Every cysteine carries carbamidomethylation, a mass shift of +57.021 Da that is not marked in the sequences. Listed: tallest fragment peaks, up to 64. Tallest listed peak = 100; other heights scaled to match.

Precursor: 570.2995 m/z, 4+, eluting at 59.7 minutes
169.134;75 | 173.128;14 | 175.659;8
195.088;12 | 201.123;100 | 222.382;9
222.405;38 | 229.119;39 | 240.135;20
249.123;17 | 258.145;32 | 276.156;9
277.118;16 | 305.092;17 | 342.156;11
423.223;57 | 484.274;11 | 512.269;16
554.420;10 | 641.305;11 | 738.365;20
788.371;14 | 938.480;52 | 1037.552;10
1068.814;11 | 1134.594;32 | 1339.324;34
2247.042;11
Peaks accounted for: y2 +EK 276.156, y3 +F 423.223, y6 +DSI 738.365, y8 +SI 938.480, y9 +V 1037.552, y10 +P 1134.594, b2 +VE 229.119, y2-H2O 258.145, a2 201.123, int GH 195.088, int EF-CO 249.123, int EF 277.118, int FGH 342.156, int PVSID 512.269
Proposed peptides:
1) VEFGHGLFEKPVSIDSIFEK - 90%
Mass error: +0.3 ppm; Matched intensity: 60%; Cleavages seen: 7 of 19

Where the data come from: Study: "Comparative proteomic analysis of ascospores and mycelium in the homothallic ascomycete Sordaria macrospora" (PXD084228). The biological material was derived from Sordaria macrospora. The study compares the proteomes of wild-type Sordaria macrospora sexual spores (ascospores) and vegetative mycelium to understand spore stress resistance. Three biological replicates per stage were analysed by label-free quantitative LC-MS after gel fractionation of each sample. Digestion: trypsin. Note that the data were acquired on Q Exactive HF with HCD fragmentation.